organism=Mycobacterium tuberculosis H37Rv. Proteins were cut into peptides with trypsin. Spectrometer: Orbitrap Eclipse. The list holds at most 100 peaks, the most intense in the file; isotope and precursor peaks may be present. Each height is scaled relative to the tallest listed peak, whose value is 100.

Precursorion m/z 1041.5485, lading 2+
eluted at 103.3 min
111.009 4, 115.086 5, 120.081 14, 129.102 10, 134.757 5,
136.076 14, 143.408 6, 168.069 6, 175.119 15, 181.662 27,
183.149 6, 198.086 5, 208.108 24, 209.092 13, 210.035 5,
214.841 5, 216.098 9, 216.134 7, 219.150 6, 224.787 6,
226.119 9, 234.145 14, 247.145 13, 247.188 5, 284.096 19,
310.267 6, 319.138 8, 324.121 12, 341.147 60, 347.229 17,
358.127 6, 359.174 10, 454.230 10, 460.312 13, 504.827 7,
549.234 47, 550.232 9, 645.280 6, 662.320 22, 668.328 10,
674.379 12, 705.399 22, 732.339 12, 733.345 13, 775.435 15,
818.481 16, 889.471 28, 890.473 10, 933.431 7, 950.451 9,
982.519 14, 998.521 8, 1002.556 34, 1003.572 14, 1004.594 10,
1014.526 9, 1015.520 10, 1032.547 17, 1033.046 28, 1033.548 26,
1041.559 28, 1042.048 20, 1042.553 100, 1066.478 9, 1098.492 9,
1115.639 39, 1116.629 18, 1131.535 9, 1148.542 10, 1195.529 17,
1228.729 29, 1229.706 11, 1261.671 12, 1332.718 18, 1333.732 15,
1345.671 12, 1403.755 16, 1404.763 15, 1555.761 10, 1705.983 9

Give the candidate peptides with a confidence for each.
QPPQDLAAEQSVLGGMLLSK (99%)

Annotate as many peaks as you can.
341.147 [internal PQD]; 549.234 [b5-NH3]; 1033.046 [precursor-NH3++]; 1033.548 [precursor-NH3++ M+1]; 208.108 [b2-H2O]; 705.399 [y7]; 662.320 [b6-NH3]; 1332.718 [y13]; 347.229 [y3]; 1032.547 [precursor-H2O++]; 818.481 [y8]; 1403.755 [y14]; 1333.732 [y13 M+1]; 1404.763 [y14 M+1]; 234.145 [y2]; 733.345 [b7-NH3]; 209.092 [b2-NH3]; 460.312 [y4]; 1261.671 [y12]; 1004.594 [y10]; 129.102 [y1-H2O]; 454.230 [internal PQDL]; 359.174 [internal LGGM]; 950.451 [b9]; 550.232 [b5-NH3 M+1]; 226.119 [b2]; 216.134 [y2-H2O]; 933.431 [b9-NH3]
Likely also present: NTYGTGNFLLLNTGETIVR (2+, m/z 1042.05): 175.119 [y1]; 216.098 [b2]; 674.379 [y6]; 775.435 [y7]; 889.471 [y8]; 1002.556 [y9]; 1115.639 [y10]; 1228.729 [y11]